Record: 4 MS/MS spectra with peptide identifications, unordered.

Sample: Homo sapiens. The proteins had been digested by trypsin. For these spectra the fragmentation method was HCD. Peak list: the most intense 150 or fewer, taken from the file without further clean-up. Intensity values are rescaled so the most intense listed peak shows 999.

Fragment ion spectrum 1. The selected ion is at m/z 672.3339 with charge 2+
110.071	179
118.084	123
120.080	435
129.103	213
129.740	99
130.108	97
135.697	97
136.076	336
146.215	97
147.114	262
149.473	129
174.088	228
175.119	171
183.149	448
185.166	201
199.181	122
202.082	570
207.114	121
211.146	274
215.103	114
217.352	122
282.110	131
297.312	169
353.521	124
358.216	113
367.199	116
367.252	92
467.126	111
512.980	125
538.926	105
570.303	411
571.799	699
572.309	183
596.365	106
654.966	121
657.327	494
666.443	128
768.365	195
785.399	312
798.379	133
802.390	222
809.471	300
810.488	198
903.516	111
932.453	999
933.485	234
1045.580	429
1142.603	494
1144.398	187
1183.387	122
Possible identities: {"SNPLFQSPYYK": "99%"}
PTMs: none
Explained intensity: 57%
Identified fragments: 120.080 is immonium F; 129.103 is y_1-H2O; 136.076 is immonium Y; 147.114 is y_1; 174.088 is a_2; 183.149 is PL-CO internal; 202.082 is b_2; 211.146 is PL internal; 282.110 is b_3-NH3; 358.216 is PLF internal; 570.303 is y_4; 571.799 is y_9 2+; 657.327 is y_5; 768.365 is y_6-NH3; 785.399 is y_6; 932.453 is y_7; 1142.603 is y_9

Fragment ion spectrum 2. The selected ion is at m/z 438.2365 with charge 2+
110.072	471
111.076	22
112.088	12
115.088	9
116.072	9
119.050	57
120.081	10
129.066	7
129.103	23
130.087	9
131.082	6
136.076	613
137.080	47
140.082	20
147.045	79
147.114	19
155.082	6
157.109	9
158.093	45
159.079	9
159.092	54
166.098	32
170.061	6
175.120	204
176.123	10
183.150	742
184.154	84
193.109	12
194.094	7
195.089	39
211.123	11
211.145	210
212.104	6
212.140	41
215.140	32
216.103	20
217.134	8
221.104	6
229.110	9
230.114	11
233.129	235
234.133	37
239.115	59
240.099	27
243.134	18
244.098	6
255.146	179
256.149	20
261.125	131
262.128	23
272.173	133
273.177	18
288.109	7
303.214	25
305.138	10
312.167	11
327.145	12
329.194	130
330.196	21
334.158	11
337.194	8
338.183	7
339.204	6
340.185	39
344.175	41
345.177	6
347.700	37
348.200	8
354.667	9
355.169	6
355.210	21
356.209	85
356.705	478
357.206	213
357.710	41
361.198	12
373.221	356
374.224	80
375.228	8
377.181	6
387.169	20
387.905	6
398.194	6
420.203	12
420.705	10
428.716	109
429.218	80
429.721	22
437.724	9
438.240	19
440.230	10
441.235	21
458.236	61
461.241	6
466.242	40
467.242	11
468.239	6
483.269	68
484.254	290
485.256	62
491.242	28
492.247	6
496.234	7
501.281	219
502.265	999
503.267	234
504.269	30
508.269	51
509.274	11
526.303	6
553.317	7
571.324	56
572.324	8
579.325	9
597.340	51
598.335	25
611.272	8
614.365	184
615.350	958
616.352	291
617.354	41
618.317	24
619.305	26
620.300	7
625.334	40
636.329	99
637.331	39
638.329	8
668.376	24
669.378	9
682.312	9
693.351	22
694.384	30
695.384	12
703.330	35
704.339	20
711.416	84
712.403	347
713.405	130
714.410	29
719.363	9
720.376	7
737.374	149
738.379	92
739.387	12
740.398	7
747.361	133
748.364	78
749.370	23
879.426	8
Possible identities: {"YPIQ[Deamidated]TPR": "99%"}
PTMs: deamidation on Q4
Explained intensity: 67%
Identified fragments: 112.088 is immonium R-NH3; 136.076 is immonium Y; 137.080 is immonium Y 13C; 157.109 is y_1-H2O; 158.093 is y_1-NH3; 175.120 is y_1; 176.123 is y_1 13C; 183.150 is PI-CO internal; 184.154 is PI-CO internal 13C; 211.145 is PI internal; 215.140 is IQ[Deamidated]-CO internal; 233.129 is a_2; 234.133 is a_2 13C; 243.134 is IQ[Deamidated] internal; 255.146 is y_2-NH3; 256.149 is y_2-NH3 13C; 261.125 is b_2; 262.128 is b_2 13C; 272.173 is y_2; 273.177 is y_2 13C; 347.700 is y_6-H2O 2+; 348.200 is y_6-H2O 2+ 13C; 355.210 is y_3-H2O; 356.705 is y_6 2+; 357.206 is y_6 2+ 13C; 357.710 is y_6 2+ 13C2; 373.221 is y_3; 374.224 is y_3 13C; 375.228 is y_3 13C2; 438.240 is precursor 2+; 441.235 is PIQ[Deamidated]T internal; 484.254 is y_4-H2O; 485.256 is y_4-H2O 13C; 502.265 is y_4; 503.267 is y_4 13C; 504.269 is y_4 13C2; 597.340 is y_5-H2O; 615.350 is y_5; 616.352 is y_5 13C; 617.354 is y_5 13C2; 712.403 is y_6; 713.405 is y_6 13C; 714.410 is y_6 13C2

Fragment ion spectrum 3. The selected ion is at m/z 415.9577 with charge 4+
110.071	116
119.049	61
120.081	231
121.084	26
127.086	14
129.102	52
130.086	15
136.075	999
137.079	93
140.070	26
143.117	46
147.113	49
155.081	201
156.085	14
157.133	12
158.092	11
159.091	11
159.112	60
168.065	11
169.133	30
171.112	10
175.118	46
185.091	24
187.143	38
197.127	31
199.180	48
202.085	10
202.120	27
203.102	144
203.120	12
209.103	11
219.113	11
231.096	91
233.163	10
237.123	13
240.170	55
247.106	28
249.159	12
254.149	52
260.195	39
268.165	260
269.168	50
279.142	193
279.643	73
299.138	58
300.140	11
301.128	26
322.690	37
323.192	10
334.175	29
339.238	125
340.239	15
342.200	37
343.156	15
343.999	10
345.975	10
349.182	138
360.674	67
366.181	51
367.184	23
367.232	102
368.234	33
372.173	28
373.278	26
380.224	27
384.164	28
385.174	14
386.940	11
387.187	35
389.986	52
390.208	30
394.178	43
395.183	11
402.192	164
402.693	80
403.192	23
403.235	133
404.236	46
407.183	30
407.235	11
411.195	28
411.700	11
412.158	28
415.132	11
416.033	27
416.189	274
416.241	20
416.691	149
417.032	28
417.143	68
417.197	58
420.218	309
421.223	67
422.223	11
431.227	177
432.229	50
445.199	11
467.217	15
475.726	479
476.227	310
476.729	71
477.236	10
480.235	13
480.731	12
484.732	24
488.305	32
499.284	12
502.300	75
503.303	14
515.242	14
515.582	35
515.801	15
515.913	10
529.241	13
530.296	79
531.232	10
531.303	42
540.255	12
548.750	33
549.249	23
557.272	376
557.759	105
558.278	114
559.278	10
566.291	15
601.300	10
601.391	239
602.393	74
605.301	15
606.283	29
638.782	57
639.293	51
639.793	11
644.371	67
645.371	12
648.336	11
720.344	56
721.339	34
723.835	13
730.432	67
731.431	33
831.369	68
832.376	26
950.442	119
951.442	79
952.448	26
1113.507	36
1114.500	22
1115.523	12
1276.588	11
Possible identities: {"VPGLYYFTYHASSR": "99%"}
PTMs: none
Explained intensity: 63%
Identified fragments: 110.071 is immonium H; 120.081 is immonium F; 121.084 is immonium F 13C; 127.086 is PG-CO internal; 136.075 is immonium Y; 137.079 is immonium Y 13C; 143.117 is GL-CO internal; 155.081 is PG internal; 156.085 is PG internal 13C; 158.092 is y_1-NH3; 169.133 is a_2; 171.112 is GL internal; 175.118 is y_1; 197.127 is b_2; 209.103 is HA internal; 254.149 is b_3; 268.165 is PGL internal; 269.168 is PGL internal 13C; 279.142 is y_5 2+; 279.643 is y_5 2+ 13C; 301.128 is YH internal; 334.175 is GLY internal; 339.238 is a_4; 340.239 is a_4 13C; 349.182 is y_3; 360.674 is y_6 2+; 367.232 is b_4; 368.234 is b_4 13C; 402.192 is y_7-H2O 2+; 402.693 is y_7-H2O 2+ 13C; 403.192 is y_7-H2O 2+ 13C2; 411.195 is y_7 2+; 411.700 is y_7 2+ 13C; 420.218 is y_4; 421.223 is y_4 13C; 422.223 is y_4 13C2; 431.227 is PGLY internal; 432.229 is PGLY internal 13C; 475.726 is y_8-H2O 2+; 476.227 is y_8-H2O 2+ 13C; 476.729 is y_8-H2O 2+ 13C2; 484.732 is y_8 2+; 502.300 is a_5; 503.303 is a_5 13C; 530.296 is b_5; 531.303 is b_5 13C; 540.255 is y_5-NH3; 557.272 is y_5; 558.278 is y_5 13C; 559.278 is y_5 13C2; 720.344 is y_6; 723.835 is y_12-H2O 2+; 950.442 is y_8-H2O; 951.442 is y_8-H2O 13C; 952.448 is y_8-H2O 13C2; 1113.507 is y_9-H2O

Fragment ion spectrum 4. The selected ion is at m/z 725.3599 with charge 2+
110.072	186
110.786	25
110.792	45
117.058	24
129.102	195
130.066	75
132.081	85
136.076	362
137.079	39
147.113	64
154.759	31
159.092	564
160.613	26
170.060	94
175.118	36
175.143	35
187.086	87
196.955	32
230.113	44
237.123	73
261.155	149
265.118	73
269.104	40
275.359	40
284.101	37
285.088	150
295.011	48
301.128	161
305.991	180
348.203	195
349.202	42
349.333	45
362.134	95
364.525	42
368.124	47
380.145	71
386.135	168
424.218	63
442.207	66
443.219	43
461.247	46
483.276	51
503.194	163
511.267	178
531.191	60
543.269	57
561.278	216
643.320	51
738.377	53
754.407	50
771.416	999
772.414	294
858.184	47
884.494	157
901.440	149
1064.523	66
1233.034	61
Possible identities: {"WN[Deamidated]TYIPLHYNK": "99%"}
PTMs: deamidation on N2
Explained intensity: 69%
Identified fragments: 110.072 is immonium H; 129.102 is y_1-H2O; 136.076 is immonium Y; 137.079 is immonium Y 13C; 147.113 is y_1; 159.092 is immonium W; 237.123 is TY-CO internal; 261.155 is y_2; 265.118 is TY internal; 284.101 is b_2-H2O; 285.088 is b_2-NH3; 301.128 is HY internal; 348.203 is PLH internal; 362.134 is N[Deamidated]TY-H2O internal; 380.145 is N[Deamidated]TY internal; 386.135 is b_3-NH3; 424.218 is y_3; 511.267 is PLHY internal; 543.269 is y_4-H2O; 561.278 is y_4; 771.416 is y_6; 772.414 is y_6 13C; 884.494 is y_7